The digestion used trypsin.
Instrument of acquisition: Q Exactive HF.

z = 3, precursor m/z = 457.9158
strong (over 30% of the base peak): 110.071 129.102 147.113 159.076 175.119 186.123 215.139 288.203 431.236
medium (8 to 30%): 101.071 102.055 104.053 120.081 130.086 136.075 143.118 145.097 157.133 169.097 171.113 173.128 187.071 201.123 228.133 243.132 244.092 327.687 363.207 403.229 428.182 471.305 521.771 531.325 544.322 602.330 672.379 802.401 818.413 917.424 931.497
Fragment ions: 175.119 y1 +R | 602.330 y5 | 818.413 y7 +TD | 931.497 y8 +L | 521.771 y9-NH3²⁺ | 186.123 a2 | 101.071 immonium Q
Leading candidate: NVVQLTDNQGKR, 90%
Modified residues: none
Theoretical neutral mass: 1370.7266 Da
Bond coverage: 4 of 11
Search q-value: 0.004
Neutral mass: 1370.726 Da
Order not fixed by the main ion series: N1-Q4, T6-D7, N8-K11